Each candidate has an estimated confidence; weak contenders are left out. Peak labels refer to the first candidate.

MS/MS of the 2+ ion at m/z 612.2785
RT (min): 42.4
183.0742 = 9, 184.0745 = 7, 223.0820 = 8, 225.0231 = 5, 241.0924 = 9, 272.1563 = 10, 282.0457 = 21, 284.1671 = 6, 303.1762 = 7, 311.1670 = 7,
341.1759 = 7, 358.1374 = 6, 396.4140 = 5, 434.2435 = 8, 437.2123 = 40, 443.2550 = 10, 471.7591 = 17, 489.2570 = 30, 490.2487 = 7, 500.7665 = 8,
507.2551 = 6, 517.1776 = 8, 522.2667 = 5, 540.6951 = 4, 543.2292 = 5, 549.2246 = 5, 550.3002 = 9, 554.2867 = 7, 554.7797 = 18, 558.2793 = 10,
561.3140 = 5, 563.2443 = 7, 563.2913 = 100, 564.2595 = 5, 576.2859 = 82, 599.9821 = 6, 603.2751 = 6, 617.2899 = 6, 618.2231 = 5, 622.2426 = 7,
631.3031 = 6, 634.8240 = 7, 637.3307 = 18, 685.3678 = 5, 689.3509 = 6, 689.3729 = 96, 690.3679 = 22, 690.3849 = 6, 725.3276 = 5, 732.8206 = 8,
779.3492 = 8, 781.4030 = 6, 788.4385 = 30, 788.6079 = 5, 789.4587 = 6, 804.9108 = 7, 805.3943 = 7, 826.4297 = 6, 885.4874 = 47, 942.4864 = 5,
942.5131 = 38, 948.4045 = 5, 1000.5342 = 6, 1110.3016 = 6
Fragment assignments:
563.29 p-H3PO4^2
689.37 y_5
576.29 y_4
885.49 y_7
437.21 b_6-H3PO4
942.51 y_8
489.26 y_3
788.44 y_6
282.05 b_3
637.33 b_8-H3PO4
471.76 y_8^2
443.26 y_7^2
558.28 y_4-H2O
241.09 b_4-H3PO4
550.30 b_7-H3PO4
434.24 y_7-H2O^2
517.18 b_6-H2O
184.07 b_3-H3PO4
303.18 y_2
603.28 p-H2O^2
225.02 b_2
Putative IDs:
- S[+79.9663]GGGPVLSWQR, probability 0.99
Modified residues: phosphorylation on S1; Formula: C50H79N16O18P; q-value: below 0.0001; Taxon: Homo sapiens; Observed mass: 1222.542 Da

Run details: The sample under study is from Homo sapiens. Peptides were produced with trypsin as the protease. Data acquired on autoflex.